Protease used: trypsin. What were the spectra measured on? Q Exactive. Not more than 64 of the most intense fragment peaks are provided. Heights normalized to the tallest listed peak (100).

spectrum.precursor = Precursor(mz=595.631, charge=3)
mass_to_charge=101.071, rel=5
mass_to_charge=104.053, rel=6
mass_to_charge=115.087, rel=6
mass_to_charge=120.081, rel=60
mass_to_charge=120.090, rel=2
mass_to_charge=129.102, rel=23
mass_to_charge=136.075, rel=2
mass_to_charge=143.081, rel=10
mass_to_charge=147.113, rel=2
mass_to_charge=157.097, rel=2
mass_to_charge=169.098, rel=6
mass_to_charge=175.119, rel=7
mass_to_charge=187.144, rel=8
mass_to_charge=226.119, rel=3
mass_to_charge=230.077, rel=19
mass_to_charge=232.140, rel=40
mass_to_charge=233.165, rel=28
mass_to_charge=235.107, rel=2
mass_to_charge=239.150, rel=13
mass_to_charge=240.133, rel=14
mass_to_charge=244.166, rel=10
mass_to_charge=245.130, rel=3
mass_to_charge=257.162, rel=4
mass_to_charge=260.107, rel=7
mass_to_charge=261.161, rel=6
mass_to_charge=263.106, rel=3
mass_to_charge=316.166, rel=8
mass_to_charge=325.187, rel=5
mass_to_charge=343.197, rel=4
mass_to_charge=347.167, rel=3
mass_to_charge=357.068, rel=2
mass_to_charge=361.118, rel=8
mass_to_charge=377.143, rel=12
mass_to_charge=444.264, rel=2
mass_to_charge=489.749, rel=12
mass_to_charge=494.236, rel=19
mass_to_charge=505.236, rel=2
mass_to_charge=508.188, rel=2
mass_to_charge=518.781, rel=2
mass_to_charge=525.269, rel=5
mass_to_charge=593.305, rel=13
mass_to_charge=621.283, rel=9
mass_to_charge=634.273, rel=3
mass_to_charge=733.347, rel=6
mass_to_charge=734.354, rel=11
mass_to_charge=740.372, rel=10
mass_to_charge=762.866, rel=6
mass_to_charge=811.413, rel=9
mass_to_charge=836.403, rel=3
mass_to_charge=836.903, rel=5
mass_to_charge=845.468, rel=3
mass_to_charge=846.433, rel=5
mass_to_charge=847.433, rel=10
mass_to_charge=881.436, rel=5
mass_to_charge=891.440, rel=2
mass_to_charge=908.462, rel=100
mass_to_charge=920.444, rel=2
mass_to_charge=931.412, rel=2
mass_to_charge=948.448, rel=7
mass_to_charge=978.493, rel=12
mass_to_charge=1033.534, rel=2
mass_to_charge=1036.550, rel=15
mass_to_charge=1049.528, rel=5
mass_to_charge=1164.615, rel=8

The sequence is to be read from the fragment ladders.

Precursor at m/z 595.631 and 3+, hence neutral mass 1783.871 Da.

y series | from C-terminus | start H2O + H+ (19.018):
y1 175.119: +156.101 = R
y2 232.140: +57.021 = G
y3 347.167: +115.027 = D
y4 494.236: +147.069 = F
y5 593.305: +99.069 = V
y6 740.372: +147.067 = F
y7 811.413: +71.041 = A
y8 908.462: +97.049 = P
y9 1036.550: +128.088 = K
y10 1164.615: +128.065 = Q
Remaining mass between the last y ion and MH+: 620.26 = an unread stretch

Sequence with mass gaps: [620.26]QKPAFVFDGR.

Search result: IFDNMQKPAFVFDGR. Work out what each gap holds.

The gap of 620.26 is IFDNM, calculated 620.263.
Peptide mass: 1783.872 Da (calculated).

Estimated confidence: 99%
Ion assignments:
mz,ion
175.119,y1
232.140,y2
347.167,y3
494.236,y4
593.305,y5
740.372,y6
811.413,y7
908.462,y8
1036.550,y9
518.781,y9^2
1164.615,y10
762.866,y13^2
836.403,y14^2
261.161,b2
891.440,y8-17
233.165,a2
169.098,PA internal
230.077,DN internal
257.162,QK internal
260.107,MQ internal
316.166,PAF internal
361.118,DNM internal
377.143,FDN internal
444.264,KPAF internal
508.188,FDNM internal
101.071,imm. Q
104.053,imm. M
120.081,imm. F
836.903,y14^2+i